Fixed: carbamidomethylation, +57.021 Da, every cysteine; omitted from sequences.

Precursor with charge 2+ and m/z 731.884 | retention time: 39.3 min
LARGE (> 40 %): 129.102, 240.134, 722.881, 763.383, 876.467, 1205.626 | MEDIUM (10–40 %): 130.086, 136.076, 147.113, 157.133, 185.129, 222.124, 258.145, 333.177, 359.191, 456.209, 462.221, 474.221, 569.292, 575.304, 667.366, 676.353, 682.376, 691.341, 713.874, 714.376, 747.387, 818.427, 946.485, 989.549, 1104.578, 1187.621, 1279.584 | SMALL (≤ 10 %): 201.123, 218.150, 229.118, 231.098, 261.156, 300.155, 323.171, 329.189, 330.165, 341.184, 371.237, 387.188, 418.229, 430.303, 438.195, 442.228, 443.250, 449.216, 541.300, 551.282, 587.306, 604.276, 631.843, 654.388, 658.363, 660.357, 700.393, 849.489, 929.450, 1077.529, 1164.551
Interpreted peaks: y1 (147.113); y3 (333.177); y4 (462.221); y5 (575.304); y6 (676.353); y7 (763.383); y8 (876.467); y9 (989.549); y10 (1104.578); y11 (1205.626); y12^2+ (667.366); b2 (258.145); b3 (359.191); b4 (474.221); b5 (587.306); b6 (700.393); b11 (1187.621); y1-H2O (129.102); y1-NH3 (130.086); y6-NH3^2+ (330.165); y12-H2O^2+ (658.363); b2-H2O (240.134); b3-H2O (341.184); b4-H2O (456.209); b5-H2O (569.292); b6-H2O (682.376); prec-H2O^2+ (722.881); internal LS (201.123); internal DL (229.118); internal TDLL (443.250)
Peptide call: EKTDLLSTLEGEK
Reliability: 0.99
Competing matches: nothing close
Theoretical neutral mass: 1461.7563 Da | Source protein: Myosin heavy chain, muscle (PSYICH_LOCUS1747, A0A9P0CBR1) | Location: 880-892 | Precursor neutral mass: 1461.753 Da | Stretches of unproven order: none
Likely interfering peptide: ALDSMQASLEAEAK, charge 2, m/z 732.35; its peaks: b2 (185.129); y2 (218.150); b3 (300.155); b4 (387.188); y4 (418.229); y6 (660.357); y7 (747.387); y8 (818.427); y9 (946.485); y10 (1077.529); y11 (1164.551); y12 (1279.584)

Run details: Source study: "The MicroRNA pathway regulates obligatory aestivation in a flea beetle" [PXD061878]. The material is from Psylliodes chrysocephalus. The sample: material: whole body, adult females (pool of 4). Proteolysis: trypsin. Acquisition: HCD on Q Exactive.